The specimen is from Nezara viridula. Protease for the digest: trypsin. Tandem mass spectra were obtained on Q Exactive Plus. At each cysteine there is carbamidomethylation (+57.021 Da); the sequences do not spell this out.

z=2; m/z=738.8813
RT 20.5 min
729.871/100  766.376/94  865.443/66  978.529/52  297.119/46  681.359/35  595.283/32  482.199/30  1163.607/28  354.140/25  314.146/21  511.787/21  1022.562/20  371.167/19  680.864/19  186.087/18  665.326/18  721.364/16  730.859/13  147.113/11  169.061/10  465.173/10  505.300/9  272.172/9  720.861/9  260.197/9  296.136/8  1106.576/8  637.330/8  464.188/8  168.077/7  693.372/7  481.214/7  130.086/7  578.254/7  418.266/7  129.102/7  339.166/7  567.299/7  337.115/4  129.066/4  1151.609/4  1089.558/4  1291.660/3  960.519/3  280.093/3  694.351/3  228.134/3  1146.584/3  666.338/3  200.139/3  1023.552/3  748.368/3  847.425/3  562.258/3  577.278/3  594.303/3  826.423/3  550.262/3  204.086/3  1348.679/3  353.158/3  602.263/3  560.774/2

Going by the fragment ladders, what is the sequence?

The neutral mass of the precursor (m/z 738.8813, 2+) is 1475.748 Da.

y ladder (C-terminus first), start = water + proton (19.018):
y1 147.113: +128.095 = K
y2 260.197: +113.084 = L/I
y4 418.266: +158.069 = a gap that fits A + S, or G + T (order open)
y5 505.300: +87.034 = S
y6 665.326: +160.026 = C(+57.02)
y7 766.376: +101.050 = T
y8 865.443: +99.067 = V
y9 978.529: +113.086 = L/I
y10 1106.576: +128.047 = Q
y11 1163.607: +57.031 = G
y12 1291.660: +128.053 = Q
y13 1348.679: +57.019 = G
Subtracting the last y ion from MH+: 128.08 = Q

For the b series, read from the N-terminus and start from a proton (1.007):
b2 186.087: +185.080 = a gap that fits A + N, or G + Q (order open)
b3 314.146: +128.059 = Q
b4 371.167: +57.021 = G

What the steps support is QGQGQLVTCS[158.069]LK; they leave the rest open. Any L could be I.

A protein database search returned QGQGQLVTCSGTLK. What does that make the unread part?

The gap of 158.069 is GT, calculated 158.069.
Calculated mass 1475.740 Da; observed 1475.748 Da.

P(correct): 0.90
Explained peaks:
y1 147.113
y2 260.197
y4 418.266
y5 505.300
y6 665.326
y7 766.376
y8 865.443
y9 978.529
y10 1106.576
y11 1163.607
y12 1291.660
y13 1348.679
b2 186.087
b3 314.146
b4 371.167
y1-H2O 129.102
y1-NH3 130.086
y7-H2O 748.368
y8-H2O 847.425
y9-H2O 960.519
y10-NH3 1089.558
y11-NH3 1146.584
y12-H2O^2+ 637.330
y13-NH3^2+ 666.338
b2-H2O 168.077
b2-NH3 169.061
b3-H2O 296.136
b3-NH3 297.119
b4-H2O 353.158
b4-NH3 354.140
b5-H2O 481.214
b5-NH3 482.199
b6-H2O 594.303
b6-NH3 595.283
b7-H2O 693.372
b7-NH3 694.351
prec-H2O^2+ 729.871